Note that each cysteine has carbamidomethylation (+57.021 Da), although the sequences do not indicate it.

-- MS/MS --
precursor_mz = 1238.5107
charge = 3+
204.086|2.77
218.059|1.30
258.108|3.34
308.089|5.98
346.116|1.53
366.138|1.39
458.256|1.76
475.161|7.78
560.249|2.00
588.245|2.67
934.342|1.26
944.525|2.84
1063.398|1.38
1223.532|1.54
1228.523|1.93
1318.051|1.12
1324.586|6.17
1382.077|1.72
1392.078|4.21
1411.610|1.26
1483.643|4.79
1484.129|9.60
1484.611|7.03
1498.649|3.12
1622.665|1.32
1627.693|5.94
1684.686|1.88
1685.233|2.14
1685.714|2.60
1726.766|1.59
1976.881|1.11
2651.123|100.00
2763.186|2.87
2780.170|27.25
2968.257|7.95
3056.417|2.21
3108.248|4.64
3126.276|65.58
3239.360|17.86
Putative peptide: GCQEICWEPTSCQTSYVESSPCQTSCYRPR
ID confidence: 90%
Modified residues: only the fixed ones
Theoretical neutral mass: 3712.5109 Da
Precursor mass error: -0.2 ppm
Matched intensity: 81%
Bond coverage: 12 of 29
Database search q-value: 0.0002
Protein match: Keratin-associated protein 13-2 (KRTAP13-2, Q52LG2)
Taxon: Homo sapiens
Residues the ladder does not order: G1-C2, P9-Y16, P21-R30
Annotated peaks: 218.059 b2, 258.108 internal-QE, 346.116 b3, 475.161 b4, 560.249 a5, 588.245 b5, 934.342 b7, 1063.398 b8, 1324.586 y10, 1382.077 y23-NH3^2+, 1411.610 y11, 1483.643 y24^2+, 1498.649 y12, 1627.693 y13, 1684.686 y27^2+, 1726.766 y14, 2651.123 y22, 2780.170 y23, 3108.248 y25-H2O, 3126.276 y25, 3239.360 y26

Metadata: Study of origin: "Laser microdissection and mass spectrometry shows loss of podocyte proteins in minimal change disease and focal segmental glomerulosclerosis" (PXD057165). Species: Homo sapiens. Conditions of this sample: material: kidney glomeruli (laser-microdissected, FFPE biopsy); clinical group: primary focal segmental glomerulosclerosis. The peptides come from proteins digested with trypsin. The instrument used was Q Exactive.